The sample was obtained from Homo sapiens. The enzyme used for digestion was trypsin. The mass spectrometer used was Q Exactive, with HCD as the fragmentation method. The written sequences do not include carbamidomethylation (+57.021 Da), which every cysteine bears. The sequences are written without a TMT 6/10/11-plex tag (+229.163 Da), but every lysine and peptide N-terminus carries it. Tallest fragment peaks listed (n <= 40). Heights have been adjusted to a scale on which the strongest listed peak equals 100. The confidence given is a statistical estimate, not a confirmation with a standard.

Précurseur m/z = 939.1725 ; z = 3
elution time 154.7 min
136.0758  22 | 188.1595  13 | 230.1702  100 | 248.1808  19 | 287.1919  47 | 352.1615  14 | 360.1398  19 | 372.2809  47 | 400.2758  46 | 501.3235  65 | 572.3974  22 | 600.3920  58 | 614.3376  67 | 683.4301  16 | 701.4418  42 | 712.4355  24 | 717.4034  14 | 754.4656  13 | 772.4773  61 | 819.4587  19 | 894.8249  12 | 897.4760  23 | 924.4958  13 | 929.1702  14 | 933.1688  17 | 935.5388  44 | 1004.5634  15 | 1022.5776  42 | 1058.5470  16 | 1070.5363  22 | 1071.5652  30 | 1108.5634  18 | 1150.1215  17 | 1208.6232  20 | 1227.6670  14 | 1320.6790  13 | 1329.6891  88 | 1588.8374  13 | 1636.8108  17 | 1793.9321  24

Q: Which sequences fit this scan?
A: GITVTAYSPLGSPDRPWAKPED, very high

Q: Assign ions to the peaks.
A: 230.17 (intact tag), 614.34 (y8²⁺), 501.32 (b3), 772.48 (b6), 600.39 (b4), 372.28 (a2), 287.19 (b1), 400.28 (b2), 935.54 (b7), 701.44 (b5), 1022.58 (b8), 1071.57 (y7), 712.44 (int(PWAK)), 1793.93 (y14), 897.48 (y14²⁺), 136.08 (imm(Y)), 572.40 (a4), 1208.62 (y20²⁺), 360.14 (y3), 1108.56 (y18²⁺), 933.17 (p-H2O³⁺), 683.43 (b5-H2O), 1004.56 (b8-H2O), 717.40 (y4), 1227.67 (y8), 754.47 (b6-H2O), 1588.84 (b14)

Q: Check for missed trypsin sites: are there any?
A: Zero missed sites.

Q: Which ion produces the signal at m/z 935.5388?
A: What appears at m/z 935.5388 is b7, namely the first 7 residues (GITVTAY), charge 1+.

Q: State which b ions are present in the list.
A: b1, b2, b3, b4, b5, b6, b7, b8 and b14.

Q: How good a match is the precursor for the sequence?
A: With a calculated m/z of 939.1725, the error comes to 0.0 ppm.